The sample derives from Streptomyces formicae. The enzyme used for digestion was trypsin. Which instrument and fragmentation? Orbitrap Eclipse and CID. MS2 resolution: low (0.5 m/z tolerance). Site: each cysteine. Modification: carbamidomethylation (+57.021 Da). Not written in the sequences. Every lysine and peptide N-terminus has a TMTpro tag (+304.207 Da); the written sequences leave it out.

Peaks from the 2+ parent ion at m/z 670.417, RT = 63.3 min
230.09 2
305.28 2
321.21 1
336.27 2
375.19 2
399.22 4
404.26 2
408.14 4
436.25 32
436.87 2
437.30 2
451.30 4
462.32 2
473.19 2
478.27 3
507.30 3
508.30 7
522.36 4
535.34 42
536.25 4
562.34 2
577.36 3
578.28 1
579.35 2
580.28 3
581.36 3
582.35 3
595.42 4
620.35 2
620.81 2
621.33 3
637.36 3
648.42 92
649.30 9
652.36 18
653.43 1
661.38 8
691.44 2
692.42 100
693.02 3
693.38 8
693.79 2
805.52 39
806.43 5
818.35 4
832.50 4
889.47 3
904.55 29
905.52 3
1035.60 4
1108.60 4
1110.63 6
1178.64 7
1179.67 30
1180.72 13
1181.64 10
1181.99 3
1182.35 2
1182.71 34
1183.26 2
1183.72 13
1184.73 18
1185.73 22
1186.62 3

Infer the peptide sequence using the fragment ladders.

In neutral form, the 2+ precursor at m/z 670.417 has a mass of 1338.819 Da.

The y series is read from the C-terminus and starts from water plus a proton (19.018):
y1 451.30: +432.28 = K(+304.21)
y2 508.30: +57.00 = G
y3 595.42: +87.12 = S
y4 692.42: +97.00 = P
y5 805.52: +113.10 = L/I
y6 904.55: +99.03 = V
Last y -> MH+ (whole peptide): 435.28 = M with the terminal +304.21

Beginning at a proton (1.007), read the b ions from the N-terminus:
b1 436.25: +435.24 = M with the terminal +304.21
b2 535.34: +99.09 = V
b3 648.42: +113.08 = L/I
b5 832.50: +184.08 = a gap consistent with A + L/I, or P + S
b6 889.47: +56.97 = G
End of the b ladder to MH+ - H2O: 432.35 = K(+304.21)

The sequence assigned to this spectrum is MVLPSGK, and its computed mass is 1338.819 Da. These steps cannot tell L from I.

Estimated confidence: near certain, 99%
Ions assigned:
436.25: b1
451.30: y1
507.30: a2
508.30: y2
535.34: b2
536.25: b2+i
577.36: y3-H2O
595.42: y3
620.35: a3
648.42: b3
649.30: b3+i
661.38: prec-H2O^2
692.42: y4
805.52: y5
806.43: y5+i
832.50: b5
889.47: b6
904.55: y6
905.52: y6+i